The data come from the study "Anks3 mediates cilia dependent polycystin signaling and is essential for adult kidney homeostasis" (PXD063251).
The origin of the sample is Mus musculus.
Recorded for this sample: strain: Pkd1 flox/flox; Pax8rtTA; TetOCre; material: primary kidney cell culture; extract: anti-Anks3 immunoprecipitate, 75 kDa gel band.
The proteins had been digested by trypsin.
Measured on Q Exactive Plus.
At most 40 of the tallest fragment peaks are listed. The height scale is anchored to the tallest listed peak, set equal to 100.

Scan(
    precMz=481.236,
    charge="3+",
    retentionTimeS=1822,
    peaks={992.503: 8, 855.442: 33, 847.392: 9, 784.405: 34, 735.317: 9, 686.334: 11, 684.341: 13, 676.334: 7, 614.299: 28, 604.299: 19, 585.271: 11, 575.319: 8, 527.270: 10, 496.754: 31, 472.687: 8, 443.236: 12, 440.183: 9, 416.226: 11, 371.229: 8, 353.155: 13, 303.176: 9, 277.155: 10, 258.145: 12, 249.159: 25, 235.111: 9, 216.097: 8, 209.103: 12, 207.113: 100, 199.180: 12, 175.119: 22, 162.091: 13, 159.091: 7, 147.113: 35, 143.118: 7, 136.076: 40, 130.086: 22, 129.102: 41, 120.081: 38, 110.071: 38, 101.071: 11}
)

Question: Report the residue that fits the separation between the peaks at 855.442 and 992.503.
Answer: Difference 137.061, in line with histidine (H) (residue mass 137.059).

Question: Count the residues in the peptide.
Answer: The peptide is 13 residues long.

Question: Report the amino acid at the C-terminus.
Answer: Arginine (R)

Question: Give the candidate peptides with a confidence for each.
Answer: SFSQHAGLSSHQR - confident, 99%

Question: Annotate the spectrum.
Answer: 101.07 (immonium Q) | 110.07 (immonium H) | 120.08 (immonium F) | 175.12 (y1) | 207.11 (a2) | 209.10 (internal-HA) | 216.10 (internal-SQ) | 258.15 (internal-GLS) | 303.18 (y2) | 353.16 (internal-SQH) | 496.75 (y9++) | 527.27 (y4) | 604.30 (y11++) | 614.30 (y5) | 784.41 (y7) | 855.44 (y8) | 992.50 (y9)

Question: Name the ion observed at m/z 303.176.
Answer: The peak at m/z 303.176 is assigned to y2, which represents the last 2 residues (QR), charge 1+.

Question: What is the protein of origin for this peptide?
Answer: Zinc finger and SCAN domain-containing protein 21 (Zscan21, Q07231), residues 478 to 490.